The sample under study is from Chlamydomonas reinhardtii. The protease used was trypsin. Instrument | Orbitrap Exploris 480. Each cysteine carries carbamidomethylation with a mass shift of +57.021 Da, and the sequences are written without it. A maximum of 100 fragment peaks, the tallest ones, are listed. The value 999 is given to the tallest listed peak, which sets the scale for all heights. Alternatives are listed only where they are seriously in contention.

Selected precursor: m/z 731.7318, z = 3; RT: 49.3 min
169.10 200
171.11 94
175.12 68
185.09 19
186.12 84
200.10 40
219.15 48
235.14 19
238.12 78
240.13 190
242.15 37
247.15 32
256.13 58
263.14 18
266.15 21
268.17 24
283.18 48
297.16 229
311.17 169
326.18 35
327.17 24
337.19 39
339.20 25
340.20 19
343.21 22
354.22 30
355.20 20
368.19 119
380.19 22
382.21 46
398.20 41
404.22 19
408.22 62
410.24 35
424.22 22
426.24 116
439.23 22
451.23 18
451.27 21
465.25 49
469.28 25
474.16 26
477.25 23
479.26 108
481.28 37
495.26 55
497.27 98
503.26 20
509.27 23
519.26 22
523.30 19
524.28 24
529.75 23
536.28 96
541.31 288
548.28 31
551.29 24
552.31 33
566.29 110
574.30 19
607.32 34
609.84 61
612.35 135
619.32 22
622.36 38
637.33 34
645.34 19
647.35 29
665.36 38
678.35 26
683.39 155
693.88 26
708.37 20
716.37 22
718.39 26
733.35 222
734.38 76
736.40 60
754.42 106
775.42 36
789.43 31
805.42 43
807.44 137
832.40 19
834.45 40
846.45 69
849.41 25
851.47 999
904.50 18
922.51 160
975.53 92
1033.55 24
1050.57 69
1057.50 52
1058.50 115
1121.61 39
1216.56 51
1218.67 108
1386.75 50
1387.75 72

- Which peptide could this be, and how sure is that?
  VAAPSAPAAAPAPAQAPAAAPTPAR
Confidence: near certain

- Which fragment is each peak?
  y1	175.12
y3	343.21
y5	541.31
y6	612.35
y7	683.39
y8	754.42
y9	851.47
y10	922.51
y11	1050.57
y12	1121.61
y13	1218.67
y13²⁺	609.84
y15	1386.75
y15²⁺	693.88
b2	171.11
b3	242.15
b4	339.20
b5	426.24
b6	497.27
b8	665.36
b9	736.40
b10	807.44
b11	904.50
b12	975.53
y3-NH3	326.18
y5-H2O	523.30
y5-NH3	524.28
y9-NH3	834.45
y11-NH3	1033.55
b5-H2O	408.22
b6-H2O	479.26
b8-H2O	647.35
b9-H2O	718.39
b10-H2O	789.43
a6	469.28
int. AP	169.10
int. PS	185.09
int. AQ	200.10
int. APS-H2O	238.12
int. AAP	240.13
int. APS	256.13
int. PAP	266.15
int. PAQ	297.16
int. APAA	311.17
int. AAPS	327.17
int. APAP	337.19
int. APAQ	368.19
int. PSAPA	424.22
int. PAPAQ	465.25
int. PSAPAA	495.26
int. PAAAPT	509.27
int. PAPAQA	536.28
y15 13C	1387.75

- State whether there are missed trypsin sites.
  No missed sites.

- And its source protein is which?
  Gliding motility related CaM kinase (CHLRE_16g665364v5, Q6V8K6), residues 147 to 171.

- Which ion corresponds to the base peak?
  The ion observed at m/z 851.47 is y9. It represents the last 9 residues (PAAAPTPAR), charge 1+.

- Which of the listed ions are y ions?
  y1, y3, y5, y6, y7, y8, y9, y10, y11, y12, y13 and y15.